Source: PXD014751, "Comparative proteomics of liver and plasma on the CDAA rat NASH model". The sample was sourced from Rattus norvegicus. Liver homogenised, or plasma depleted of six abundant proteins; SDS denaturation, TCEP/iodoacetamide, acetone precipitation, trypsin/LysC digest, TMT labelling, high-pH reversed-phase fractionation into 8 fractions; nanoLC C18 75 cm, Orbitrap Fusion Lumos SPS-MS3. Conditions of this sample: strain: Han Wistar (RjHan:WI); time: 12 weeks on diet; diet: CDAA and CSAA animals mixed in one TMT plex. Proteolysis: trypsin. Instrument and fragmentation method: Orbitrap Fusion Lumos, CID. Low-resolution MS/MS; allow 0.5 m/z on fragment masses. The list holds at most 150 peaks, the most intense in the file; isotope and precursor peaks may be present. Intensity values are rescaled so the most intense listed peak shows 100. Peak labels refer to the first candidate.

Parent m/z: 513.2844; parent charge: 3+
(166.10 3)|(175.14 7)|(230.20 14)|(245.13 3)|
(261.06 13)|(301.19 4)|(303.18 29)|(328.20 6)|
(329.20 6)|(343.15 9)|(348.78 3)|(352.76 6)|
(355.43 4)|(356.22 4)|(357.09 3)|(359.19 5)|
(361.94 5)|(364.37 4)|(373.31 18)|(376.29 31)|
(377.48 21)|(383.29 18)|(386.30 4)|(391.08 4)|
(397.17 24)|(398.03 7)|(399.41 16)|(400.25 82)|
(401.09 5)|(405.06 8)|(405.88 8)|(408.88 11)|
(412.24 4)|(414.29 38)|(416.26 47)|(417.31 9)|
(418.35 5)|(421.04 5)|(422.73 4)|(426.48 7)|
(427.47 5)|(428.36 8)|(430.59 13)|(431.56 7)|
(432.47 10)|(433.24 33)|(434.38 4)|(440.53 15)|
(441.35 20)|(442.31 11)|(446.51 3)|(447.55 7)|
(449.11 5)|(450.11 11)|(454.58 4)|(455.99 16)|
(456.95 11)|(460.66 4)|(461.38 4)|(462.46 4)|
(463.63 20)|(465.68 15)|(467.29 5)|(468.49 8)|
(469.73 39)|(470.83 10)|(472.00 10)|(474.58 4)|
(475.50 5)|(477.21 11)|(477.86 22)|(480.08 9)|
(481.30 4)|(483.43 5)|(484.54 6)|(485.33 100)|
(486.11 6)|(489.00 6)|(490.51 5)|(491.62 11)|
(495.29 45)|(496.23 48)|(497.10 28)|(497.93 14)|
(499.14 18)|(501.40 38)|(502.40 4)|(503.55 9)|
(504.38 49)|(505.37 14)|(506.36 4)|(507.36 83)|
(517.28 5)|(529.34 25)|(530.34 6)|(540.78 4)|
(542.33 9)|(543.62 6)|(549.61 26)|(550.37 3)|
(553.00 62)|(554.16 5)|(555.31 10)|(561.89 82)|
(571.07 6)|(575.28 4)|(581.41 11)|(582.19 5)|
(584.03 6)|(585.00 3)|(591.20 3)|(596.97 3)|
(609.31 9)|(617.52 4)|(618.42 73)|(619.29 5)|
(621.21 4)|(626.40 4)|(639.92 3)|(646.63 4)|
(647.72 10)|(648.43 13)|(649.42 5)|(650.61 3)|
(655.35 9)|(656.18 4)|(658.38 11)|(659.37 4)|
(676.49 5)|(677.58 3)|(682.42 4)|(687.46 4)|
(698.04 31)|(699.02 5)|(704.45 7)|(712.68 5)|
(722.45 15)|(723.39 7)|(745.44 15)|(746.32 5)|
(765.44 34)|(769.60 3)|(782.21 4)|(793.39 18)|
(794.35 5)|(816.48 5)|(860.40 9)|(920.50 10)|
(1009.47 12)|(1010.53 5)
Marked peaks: 175.14 y1 +R, 303.18 y2 +Q, 416.26 y3 +L, 529.34 y4 +L, 658.38 y5 +E, 745.44 y6 +S, 373.31 y6^2, 816.48 y7 +A, 408.88 y7^2, 465.68 y8^2 +L, 609.31 b3 +(tmt)-YES, 722.45 b4 +L, 793.39 b5 +A, 397.17 b5^2, 1009.47 b7 +SE, 561.89 b8^2 +L, 618.42 b9^2 +L, 496.23 b7-18^2, 553.00 b8-18^2, 581.41 a3, 507.36 prec-18^3, 417.31 y3 isotope, 530.34 y4 isotope, 659.37 y5 isotope, 723.39 b4 isotope, 746.32 y6 isotope, 794.35 b5 isotope, 1010.53 b7 isotope
Proposed sequence: (tmt)-YESLASELLQR [very high, 99%]
Modified residues: a TMT 6/10/11-plex tag on the N-terminus; Molecular formula: C65[13C]4H113N16[15N]O22; Calculated monoisotopic mass: 1536.8351 Da; Error: -2.4 ppm; Explained intensity: 33%; Bonds covered: 8 of 10; Neutral mass: 1536.831 Da